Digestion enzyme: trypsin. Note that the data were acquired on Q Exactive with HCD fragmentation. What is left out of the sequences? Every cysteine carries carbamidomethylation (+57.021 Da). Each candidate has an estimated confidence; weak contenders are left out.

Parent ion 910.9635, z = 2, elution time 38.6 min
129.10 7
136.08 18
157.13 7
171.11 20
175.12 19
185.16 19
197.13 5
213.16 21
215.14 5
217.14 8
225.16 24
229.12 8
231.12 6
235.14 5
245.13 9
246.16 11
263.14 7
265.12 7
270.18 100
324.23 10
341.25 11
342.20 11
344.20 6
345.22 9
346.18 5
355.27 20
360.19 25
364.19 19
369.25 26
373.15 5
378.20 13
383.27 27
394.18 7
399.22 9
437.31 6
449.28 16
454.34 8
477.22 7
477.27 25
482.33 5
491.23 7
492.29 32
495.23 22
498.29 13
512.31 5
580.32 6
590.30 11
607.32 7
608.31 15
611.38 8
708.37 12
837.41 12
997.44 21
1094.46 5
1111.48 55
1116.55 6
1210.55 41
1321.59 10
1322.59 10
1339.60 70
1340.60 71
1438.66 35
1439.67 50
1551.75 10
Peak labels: {"171.11": "b(2)", "175.12": "y(1)", "185.16": "VL-28 internal", "213.16": "VL internal", "229.12": "VE internal", "246.16": "y(2)", "270.18": "b(3)", "342.20": "LVE internal", "345.22": "y(3)", "355.27": "a(4)", "369.25": "GVLV internal", "383.27": "b(4)", "454.34": "a(5)", "482.33": "b(5)", "492.29": "y(4)", "607.32": "y(5)", "611.38": "b(6)", "708.37": "y(6)", "837.41": "y(7)", "997.44": "y(8)", "1094.46": "y(9)-17", "1111.48": "y(9)", "1210.55": "y(10)", "1321.59": "y(11)-18", "1322.59": "y(11)-18 iso1", "1339.60": "y(11)", "1340.60": "y(11) iso1", "1438.66": "y(12)", "1439.67": "y(12) iso1", "1551.75": "y(13)"}
Call: LGVLVEVNCETDFVAR
Conf.: high, 95%
Other possibilities: nothing close
Elemental formula: C79H129N21O26S
Precursor error: -0.8 ppm
Matched intensity: 68%
Bond coverage: 14 of 15